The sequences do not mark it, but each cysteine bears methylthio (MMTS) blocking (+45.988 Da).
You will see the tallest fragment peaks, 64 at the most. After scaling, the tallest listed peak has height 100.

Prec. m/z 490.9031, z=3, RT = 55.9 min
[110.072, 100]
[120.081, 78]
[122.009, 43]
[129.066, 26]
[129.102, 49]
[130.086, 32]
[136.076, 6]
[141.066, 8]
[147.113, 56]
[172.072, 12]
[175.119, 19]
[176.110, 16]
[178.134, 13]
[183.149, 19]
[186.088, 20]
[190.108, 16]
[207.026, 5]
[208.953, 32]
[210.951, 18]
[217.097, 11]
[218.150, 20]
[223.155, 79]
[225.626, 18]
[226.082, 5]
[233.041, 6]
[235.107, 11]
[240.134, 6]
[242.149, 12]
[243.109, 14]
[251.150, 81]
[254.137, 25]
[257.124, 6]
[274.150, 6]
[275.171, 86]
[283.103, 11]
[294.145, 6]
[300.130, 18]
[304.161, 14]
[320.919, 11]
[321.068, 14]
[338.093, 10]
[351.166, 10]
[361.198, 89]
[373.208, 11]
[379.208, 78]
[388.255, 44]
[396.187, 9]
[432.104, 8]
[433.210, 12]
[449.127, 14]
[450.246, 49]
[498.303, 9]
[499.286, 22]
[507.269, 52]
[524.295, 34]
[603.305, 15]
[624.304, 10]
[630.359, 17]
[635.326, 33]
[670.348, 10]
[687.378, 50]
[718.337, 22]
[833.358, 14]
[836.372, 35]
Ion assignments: 110.07 H immonium | 129.07 internal-AG | 129.10 y1-H2O | 130.09 y1-NH3 | 147.11 y1 | 172.07 internal-GN | 186.09 internal-GQ | 190.11 b3 2+ | 207.03 internal-CG | 218.15 y2 | 223.16 a2 | 225.63 b4 2+ | 242.15 internal-IQ | 243.11 internal-NQ | 251.15 b2 | 254.14 b5 2+ | 257.12 internal-QAG | 275.17 y3 | 300.13 internal-GNQ | 321.07 internal-CGN | 361.20 b3-H2O | 379.21 b3 | 388.26 y4 | 449.13 internal-QCGN | 450.25 b4 | 499.29 y5-NH3 | 507.27 b5 | 630.36 y6 | 635.33 b6 | 670.35 y7-NH3 | 687.38 y7 | 836.37 y8
Match: HIQAGQCGNQIGAK
Posterior probability: 50%
Not ruled out: HLQAGQCGNQIGAK (50%)
Leucine and isoleucine cannot be told apart here.
Precursor neutral mass: 1469.687 Da

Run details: Organism of origin: Homo sapiens. Recorded for this sample: material: nuclear extract of leukemia cells; treatment: anti-BRD4 pull-down; extract: BRD4 immunopurification, on-bead digest. enzyme=trypsin. The fragmentation method was HCD, and the measurements were made on Q Exactive.